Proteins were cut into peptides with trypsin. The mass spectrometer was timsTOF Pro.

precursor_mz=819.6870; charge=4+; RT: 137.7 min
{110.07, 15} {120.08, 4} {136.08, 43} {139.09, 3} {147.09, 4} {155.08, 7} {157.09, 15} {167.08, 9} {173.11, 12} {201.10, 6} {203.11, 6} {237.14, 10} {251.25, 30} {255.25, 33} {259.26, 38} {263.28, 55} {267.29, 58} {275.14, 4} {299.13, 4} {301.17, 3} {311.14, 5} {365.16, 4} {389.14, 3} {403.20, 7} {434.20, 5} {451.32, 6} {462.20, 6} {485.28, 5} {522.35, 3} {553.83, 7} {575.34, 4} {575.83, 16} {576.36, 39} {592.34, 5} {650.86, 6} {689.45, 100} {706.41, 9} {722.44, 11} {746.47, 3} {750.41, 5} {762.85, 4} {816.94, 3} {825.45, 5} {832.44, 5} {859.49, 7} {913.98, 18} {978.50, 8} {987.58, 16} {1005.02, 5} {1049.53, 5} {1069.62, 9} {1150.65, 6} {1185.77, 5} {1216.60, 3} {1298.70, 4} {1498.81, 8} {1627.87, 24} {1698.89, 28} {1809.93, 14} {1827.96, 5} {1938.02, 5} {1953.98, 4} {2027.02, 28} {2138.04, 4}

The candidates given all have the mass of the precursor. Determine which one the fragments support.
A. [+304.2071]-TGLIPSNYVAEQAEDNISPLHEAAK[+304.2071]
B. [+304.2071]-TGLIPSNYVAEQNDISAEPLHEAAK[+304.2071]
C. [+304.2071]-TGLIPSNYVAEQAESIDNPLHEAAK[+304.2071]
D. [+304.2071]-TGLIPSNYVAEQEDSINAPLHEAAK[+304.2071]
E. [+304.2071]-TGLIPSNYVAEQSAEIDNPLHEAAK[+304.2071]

C, sequence [+304.2071]-TGLIPSNYVAEQAESIDNPLHEAAK[+304.2071].

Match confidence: confident, 99%
Peak labels: 110.07 is imm(H), 136.08 is imm(Y), 451.32 is y1, 522.35 is y2, 576.36 is b3, 592.34 is y8^2+, 689.45 is b4, 722.44 is y4, 859.49 is y5, 913.98 is y14^2+, 978.50 is y15^2+, 987.58 is b7, 1005.02 is y16-H2O^2+, 1069.62 is y7, 1150.65 is b8, 1298.70 is y9, 1498.81 is y11, 1627.87 is y12, 1698.89 is y13, 1809.93 is y14-NH3, 2027.02 is y16